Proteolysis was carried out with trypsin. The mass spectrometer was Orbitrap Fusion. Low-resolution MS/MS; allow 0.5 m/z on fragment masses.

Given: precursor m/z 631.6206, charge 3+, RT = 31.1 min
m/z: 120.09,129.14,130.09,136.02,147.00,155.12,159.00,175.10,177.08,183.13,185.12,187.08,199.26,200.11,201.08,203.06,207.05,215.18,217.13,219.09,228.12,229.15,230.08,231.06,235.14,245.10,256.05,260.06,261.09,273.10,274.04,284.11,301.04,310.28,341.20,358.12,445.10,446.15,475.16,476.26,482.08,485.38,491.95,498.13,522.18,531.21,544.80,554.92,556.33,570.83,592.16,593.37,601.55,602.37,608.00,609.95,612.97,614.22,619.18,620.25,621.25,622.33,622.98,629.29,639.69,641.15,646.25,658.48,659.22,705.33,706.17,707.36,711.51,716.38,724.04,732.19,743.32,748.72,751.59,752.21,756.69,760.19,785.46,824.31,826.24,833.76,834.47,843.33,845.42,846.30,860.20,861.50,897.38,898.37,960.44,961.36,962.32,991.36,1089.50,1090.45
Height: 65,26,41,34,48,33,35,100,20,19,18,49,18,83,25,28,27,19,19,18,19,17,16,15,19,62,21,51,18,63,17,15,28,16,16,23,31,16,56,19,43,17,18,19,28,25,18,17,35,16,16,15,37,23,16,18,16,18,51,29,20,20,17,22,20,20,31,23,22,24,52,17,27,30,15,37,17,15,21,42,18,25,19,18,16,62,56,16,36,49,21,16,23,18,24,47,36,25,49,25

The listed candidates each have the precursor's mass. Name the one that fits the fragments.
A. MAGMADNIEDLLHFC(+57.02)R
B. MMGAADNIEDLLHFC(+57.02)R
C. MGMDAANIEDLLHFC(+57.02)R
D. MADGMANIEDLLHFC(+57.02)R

Choice A, MAGMADNIEDLLHFC(+57.02)R. Ion matches (b and y): 18 for A, 15 for B, 13 for C and 16 for D.

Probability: 0.99
Peaks accounted for: 120.09: immonium F, 175.10: y1, 203.06: b2, 260.06: b3, 310.28: y4++, 482.08: y3, 619.18: y4, 706.17: b13++, 716.38: y11++, 732.19: y5, 752.21: y12++, 845.42: y6, 846.30: y14++, 960.44: y7, 1089.50: y8, 1090.45: y8 isotope